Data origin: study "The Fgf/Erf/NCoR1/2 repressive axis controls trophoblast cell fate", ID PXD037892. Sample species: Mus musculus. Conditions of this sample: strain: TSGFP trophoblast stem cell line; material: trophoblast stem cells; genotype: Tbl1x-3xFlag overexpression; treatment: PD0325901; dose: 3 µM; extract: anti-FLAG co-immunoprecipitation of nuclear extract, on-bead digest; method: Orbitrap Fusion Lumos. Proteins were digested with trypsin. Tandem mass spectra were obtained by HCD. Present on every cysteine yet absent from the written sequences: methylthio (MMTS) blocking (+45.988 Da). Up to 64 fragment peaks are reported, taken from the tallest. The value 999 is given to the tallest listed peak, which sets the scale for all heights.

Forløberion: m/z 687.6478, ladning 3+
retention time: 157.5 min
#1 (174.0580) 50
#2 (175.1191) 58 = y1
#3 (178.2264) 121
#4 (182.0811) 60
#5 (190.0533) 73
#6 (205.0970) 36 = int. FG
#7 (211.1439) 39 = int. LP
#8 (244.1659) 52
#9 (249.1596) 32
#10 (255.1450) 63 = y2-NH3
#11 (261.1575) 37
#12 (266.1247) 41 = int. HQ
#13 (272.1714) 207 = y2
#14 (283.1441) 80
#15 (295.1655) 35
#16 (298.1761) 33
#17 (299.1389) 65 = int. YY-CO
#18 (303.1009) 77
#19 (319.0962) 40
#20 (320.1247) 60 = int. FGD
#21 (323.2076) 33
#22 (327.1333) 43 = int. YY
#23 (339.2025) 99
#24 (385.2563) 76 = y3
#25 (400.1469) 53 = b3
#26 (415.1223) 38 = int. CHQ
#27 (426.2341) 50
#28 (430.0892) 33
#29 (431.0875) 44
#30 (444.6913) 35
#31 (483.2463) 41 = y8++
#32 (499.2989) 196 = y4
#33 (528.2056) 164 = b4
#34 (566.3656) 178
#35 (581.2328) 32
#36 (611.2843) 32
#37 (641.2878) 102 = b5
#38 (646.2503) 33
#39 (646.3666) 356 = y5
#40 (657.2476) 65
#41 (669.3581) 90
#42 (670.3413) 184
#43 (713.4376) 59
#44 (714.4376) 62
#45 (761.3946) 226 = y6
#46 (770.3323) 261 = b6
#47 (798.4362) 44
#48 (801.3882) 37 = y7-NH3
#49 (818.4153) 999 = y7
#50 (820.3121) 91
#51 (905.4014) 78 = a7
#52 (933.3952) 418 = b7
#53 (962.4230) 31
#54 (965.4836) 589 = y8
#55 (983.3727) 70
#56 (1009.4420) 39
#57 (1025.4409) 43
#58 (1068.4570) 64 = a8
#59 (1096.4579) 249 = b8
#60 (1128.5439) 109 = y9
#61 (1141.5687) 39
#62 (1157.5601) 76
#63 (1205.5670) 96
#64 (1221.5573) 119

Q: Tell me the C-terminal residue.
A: The residue is arginine (R).

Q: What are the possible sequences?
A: ICHQIEYYFGDFNLPR
Reliability: 0.99